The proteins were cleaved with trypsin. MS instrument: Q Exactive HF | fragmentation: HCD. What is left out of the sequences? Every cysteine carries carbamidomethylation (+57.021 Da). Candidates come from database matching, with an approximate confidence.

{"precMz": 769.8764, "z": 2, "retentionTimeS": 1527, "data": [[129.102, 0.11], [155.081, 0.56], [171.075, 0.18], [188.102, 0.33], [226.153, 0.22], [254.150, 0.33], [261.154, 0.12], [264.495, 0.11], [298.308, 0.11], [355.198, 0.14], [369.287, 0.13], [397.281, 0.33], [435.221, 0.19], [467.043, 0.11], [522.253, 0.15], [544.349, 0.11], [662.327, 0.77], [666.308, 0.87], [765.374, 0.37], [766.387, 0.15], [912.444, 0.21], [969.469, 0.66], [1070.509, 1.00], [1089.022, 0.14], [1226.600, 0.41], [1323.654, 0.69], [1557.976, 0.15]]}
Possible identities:
  NTPGVTGFVGSSGSGSK	firm, 99%
Calculated mass: 1537.7372 Da
Error: +0.6 ppm
Share of listed intensity explained: 79%
Backbone bonds with an ion: 9 of 16
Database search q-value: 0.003
Neutral mass: 1537.738 Da
Peaks accounted for:
129.102 y1-H2O+
155.081 int PG
188.102 a2+
254.150 int PGV
355.198 int TPGV
435.221 y5+
522.253 y6+
662.327 y15++
666.308 y8+
765.374 y9+
912.444 y10+
969.469 y11+
1070.509 y12+
1226.600 y14+
1323.654 y15+